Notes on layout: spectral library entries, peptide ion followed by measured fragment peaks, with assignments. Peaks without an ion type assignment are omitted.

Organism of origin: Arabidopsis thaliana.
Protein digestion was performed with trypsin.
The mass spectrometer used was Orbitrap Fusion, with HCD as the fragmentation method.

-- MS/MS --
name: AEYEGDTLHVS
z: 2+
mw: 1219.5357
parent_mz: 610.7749
ProductMz,I,assignment
102.055,138,imm. E
110.071,178,imm. H
136.075,999,imm. Y
173.092,659,a(2)
187.108,522,y(2)-18
201.087,506,b(2)
237.134,159,int(HV)
265.119,348,int(EY-28)
293.113,207,int(EY)
342.177,348,y(3)
364.150,122,b(3)
455.259,93,y(4)
556.309,120,y(5)
728.358,509,y(7)
839.394,118,y(8)-18
857.400,326,y(8)
1020.466,253,y(9)
Est. probability: 99%

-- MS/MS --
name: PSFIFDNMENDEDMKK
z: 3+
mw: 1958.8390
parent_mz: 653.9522
ProductMz,I,assignment
120.081,960,imm. F
129.102,801,y(1)-18
147.112,445,y(1)
157.097,366,a(2)
167.081,286,b(2)-18
185.092,536,b(2)
207.112,255,int(SF-28)
233.165,475,int(FI-28)
235.108,565,int(SF)
261.160,238,int(FI)
275.207,433,y(2)
314.151,494,b(3)-18
332.161,804,b(3)
377.148,256,int(FDN)
406.248,318,y(3)
417.252,454,a(4)
445.246,620,b(4)
474.146,258,int(NDED)
521.278,358,y(4)
650.318,386,y(5)
689.321,290,b(6)-18
707.339,496,b(6)
758.311,341,y(12)^2+
765.342,407,y(6)
821.386,349,b(7)
862.352,327,y(7)-17
879.387,999,y(7)
990.422,263,y(8)-18
1008.430,854,y(8)
1253.506,208,y(10)
1368.543,380,y(11)
1515.615,277,y(12)
Est. probability: 99%